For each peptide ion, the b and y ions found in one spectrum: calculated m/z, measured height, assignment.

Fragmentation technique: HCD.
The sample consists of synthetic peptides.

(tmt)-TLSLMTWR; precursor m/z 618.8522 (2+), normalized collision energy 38
<peaks>
175.1190: 100 y1
331.2179: 40 b1
361.1983: 17 y2
444.3019: 28 b2
531.3340: 35 b3
593.2864: 12 y4
644.4180: 89 b4
775.4586: 75 b5
793.4025: 24 y6
876.5062: 63 b6
906.4866: 36 y7
</peaks>

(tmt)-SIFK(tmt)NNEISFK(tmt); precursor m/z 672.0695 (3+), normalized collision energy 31
<peaks>
317.2022: 13 b1
376.2757: 19 y1
430.2863: 12 b2
467.8099: 12 b4^2
523.3442: 16 y2
524.8314: 17 b5^2
577.3547: 8 b3
581.8528: 25 b6^2
610.3762: 61 y3
646.3741: 100 b7^2
702.9162: 53 b8^2
719.4269: 12 y8^2
723.4603: 40 y4
746.4322: 24 b9^2
792.9611: 23 y9^2
819.9664: 8 b10^2
849.5032: 20 y10^2
852.5028: 16 y5
966.5458: 8 y6
1080.5887: 11 y7
1291.7411: 3 b7
1404.8251: 4 b8
</peaks>

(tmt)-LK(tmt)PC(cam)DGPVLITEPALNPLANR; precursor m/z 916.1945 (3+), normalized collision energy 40
<peaks>
175.1190: 13 y1
289.1619: 3 y2
343.2543: 25 b1
350.7597: 15 b2^2
360.1990: 5 y3
479.3014: 4 b4^2
483.2800: 1 y9^2
536.8149: 100 b5^2
565.3256: 65 b6^2
570.3358: 24 y5
613.8520: 50 b7^2
654.8671: 1 y12^2
663.3862: 62 b8^2
684.3787: 10 y6
700.5121: 21 b2
719.9282: 25 b9^2
776.4703: 4 b10^2
797.4628: 6 y7
826.9941: 1 b11^2
868.4999: 7 y8
891.5154: 1 b12^2
965.5527: 54 y9
1072.6226: 11 b5
1094.5953: 7 y10
1129.6440: 7 b6
1195.6429: 21 y11
1308.7271: 10 y12
1325.7651: 3 b8
1421.8110: 5 y13
1438.8492: 1 b9
1674.9537: 3 y16
</peaks>